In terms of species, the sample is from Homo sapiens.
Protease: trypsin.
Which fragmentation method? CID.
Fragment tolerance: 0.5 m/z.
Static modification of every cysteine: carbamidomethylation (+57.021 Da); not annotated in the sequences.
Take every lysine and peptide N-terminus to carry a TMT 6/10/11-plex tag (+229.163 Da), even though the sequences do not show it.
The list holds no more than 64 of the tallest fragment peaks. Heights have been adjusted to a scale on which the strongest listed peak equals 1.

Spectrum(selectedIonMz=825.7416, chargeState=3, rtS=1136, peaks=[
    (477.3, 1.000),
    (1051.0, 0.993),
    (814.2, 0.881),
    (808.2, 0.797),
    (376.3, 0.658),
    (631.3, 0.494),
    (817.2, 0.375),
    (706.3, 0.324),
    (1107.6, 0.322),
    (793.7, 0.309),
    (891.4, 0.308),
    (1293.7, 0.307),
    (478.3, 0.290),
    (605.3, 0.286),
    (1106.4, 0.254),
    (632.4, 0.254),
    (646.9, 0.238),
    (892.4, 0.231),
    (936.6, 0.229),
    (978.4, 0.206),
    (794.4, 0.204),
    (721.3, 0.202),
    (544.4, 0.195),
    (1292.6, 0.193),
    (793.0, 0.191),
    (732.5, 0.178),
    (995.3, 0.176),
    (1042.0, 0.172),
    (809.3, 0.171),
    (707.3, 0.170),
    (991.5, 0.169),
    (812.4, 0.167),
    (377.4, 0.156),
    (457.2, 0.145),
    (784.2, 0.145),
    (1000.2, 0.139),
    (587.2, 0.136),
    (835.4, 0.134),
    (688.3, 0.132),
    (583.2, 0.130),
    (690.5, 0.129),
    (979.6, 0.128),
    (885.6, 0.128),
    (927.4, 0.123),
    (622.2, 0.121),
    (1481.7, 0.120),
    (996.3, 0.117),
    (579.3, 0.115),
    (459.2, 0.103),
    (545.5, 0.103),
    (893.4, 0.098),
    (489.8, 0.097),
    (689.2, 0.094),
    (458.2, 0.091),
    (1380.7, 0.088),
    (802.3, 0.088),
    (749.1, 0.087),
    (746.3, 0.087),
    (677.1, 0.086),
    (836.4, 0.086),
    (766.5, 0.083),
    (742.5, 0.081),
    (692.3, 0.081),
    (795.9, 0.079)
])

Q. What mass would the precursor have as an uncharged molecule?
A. It comes to 2474.203 Da, via (m/z − 1.00728) × 3.

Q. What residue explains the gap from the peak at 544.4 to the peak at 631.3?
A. Peak-to-peak difference 86.9; matches serine (S), residue mass 87.0.

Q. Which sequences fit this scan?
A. QVSSPYSQGESTCETQTK (0.99)

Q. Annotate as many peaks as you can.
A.
ion	m/z
y1	376.3
y1 isotope	377.4
b2	457.2
y2-H2O	459.2
y2	477.3
y2 isotope	478.3
b3	544.4
y3	605.3
b4	631.3
b4 isotope	632.4
b10 2+	646.9
y4-H2O	688.3
b11 2+	690.5
y4	706.3
y4 isotope	707.3
y12 2+	793.0
y5	835.4
y5 isotope	836.4
b14 2+	885.6
b6	891.4
b7 or y6-NH3	978.4
y6	995.3
y6 isotope	996.3
b16 2+	1000.2
b8	1106.4
b10	1292.6

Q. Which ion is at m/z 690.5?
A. mz=690.5; ion=b11 2+; description=the first 11 residues (QVSSPYSQGES), charge 2+